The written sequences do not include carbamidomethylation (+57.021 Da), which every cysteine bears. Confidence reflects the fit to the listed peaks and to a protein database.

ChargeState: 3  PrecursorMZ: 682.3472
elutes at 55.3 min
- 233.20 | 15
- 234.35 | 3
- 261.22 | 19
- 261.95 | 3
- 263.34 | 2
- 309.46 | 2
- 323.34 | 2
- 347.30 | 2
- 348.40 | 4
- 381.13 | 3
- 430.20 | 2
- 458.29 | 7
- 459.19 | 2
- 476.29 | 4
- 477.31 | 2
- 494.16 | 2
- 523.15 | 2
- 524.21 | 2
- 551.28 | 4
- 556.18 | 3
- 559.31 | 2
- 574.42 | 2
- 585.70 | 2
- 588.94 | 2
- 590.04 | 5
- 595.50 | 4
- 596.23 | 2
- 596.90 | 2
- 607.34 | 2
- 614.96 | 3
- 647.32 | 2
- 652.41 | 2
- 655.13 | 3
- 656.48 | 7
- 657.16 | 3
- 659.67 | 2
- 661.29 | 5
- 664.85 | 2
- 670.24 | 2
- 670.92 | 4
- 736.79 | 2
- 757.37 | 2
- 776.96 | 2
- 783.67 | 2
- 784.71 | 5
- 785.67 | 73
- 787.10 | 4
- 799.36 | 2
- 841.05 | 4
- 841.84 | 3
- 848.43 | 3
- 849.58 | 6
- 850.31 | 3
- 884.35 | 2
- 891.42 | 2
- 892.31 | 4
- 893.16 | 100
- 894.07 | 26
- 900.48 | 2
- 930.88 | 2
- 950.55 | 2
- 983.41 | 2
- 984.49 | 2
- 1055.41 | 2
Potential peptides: {"FLSQPFQVAEVFTGHM(+15.99)GK(+6.02)": "95%"}
Modified residues: oxidation on M16 and a heavy SILAC label on K18 | Chemical formula: C88[13C]6H139N23O26S | Calculated mass: 2044.0184 Da | Error: +0.7 ppm | Cleavages seen: 8 of 17 | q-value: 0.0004 | Taxon: Mus musculus
Assigned peaks:
ion	m/z
a2	233.20
b2	261.22
b4-H2O	458.29
b4-H2O+i	459.19
y5	551.28
b10²⁺	574.42
y6	652.41
y14²⁺	785.67
y7	799.36
b7	848.43
y15²⁺	849.58
y16²⁺	893.16

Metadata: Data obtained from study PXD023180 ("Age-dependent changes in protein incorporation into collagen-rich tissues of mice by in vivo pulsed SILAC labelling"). Sample species: Mus musculus. Experimental condition: treatment: pulsed SILAC heavy lysine diet. Proteolysis was carried out with trypsin. For these spectra the fragmentation method was CID. Fragment tolerance: 0.5 m/z.